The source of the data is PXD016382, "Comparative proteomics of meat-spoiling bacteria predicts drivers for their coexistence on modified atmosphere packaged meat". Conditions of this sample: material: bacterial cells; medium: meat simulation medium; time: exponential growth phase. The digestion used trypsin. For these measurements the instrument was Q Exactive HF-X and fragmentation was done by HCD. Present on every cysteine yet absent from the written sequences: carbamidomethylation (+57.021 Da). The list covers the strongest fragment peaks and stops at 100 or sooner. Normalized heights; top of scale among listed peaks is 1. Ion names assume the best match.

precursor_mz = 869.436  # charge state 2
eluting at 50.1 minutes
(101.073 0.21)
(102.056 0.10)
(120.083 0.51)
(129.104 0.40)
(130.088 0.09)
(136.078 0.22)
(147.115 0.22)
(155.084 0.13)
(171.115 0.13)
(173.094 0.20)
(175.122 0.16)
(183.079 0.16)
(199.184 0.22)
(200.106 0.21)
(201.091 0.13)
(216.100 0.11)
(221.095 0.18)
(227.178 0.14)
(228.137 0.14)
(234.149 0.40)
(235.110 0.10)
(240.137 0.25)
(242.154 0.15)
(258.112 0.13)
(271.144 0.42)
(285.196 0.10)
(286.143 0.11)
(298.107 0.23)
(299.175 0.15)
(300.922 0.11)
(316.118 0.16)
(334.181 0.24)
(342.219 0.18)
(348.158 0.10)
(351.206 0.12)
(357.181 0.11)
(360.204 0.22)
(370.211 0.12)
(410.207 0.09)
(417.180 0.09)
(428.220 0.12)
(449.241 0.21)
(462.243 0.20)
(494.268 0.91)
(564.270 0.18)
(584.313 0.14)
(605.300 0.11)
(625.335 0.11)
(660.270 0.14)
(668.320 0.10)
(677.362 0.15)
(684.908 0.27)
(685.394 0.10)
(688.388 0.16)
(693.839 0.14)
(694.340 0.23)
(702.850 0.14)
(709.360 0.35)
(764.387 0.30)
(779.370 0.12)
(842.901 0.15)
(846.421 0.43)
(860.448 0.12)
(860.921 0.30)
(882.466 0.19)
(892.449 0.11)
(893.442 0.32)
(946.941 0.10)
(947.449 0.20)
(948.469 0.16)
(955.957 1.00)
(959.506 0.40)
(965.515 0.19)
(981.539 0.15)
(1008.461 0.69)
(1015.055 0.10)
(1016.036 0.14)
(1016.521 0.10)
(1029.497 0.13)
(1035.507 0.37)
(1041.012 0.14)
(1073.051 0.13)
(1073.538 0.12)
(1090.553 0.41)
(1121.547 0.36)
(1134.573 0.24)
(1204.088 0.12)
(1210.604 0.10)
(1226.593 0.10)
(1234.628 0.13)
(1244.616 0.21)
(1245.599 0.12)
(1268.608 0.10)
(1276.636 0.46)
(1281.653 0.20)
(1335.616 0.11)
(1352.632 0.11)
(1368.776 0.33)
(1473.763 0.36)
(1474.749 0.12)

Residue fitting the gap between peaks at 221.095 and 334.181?
Here the gap is 113.086, a match for leucine or isoleucine (L/I) with its residue mass of 113.084.

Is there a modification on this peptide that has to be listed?
No, there is none to report.

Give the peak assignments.
101.073 (immonium Q), 129.104 (y1-H2O), 130.088 (y1-NH3), 136.078 (immonium Y), 147.115 (y1), 221.095 (b2), 234.149 (y2), 299.175 (internal GIQ), 334.181 (b3), 348.158 (internal PYS), 462.243 (b4), 494.268 (y4), 605.300 (y5-NH3), 693.839 (y11-H2O++), 694.340 (y11-NH3++), 702.850 (y11++), 709.360 (y6), 779.370 (b6), 846.421 (y7), 860.921 (precursor-NH3++), 892.449 (b7), 959.506 (y8), 1073.538 (y9-NH3), 1090.553 (y9), 1226.593 (b10-H2O), 1244.616 (b10), 1276.636 (y10)

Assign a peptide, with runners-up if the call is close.
YGIQWMLHSQPYSK, probability 0.99
Looks chimeric with: EADFNTAQEKPAALIDESLDNSTK (3+, m/z 869.77): 201.091 (b2), 316.118 (b3), 449.241 (y4), 564.270 (y5), 764.387 (y7), 1008.461 (y9), 1121.547 (y10), 1234.628 (y11), 1473.763 (y14)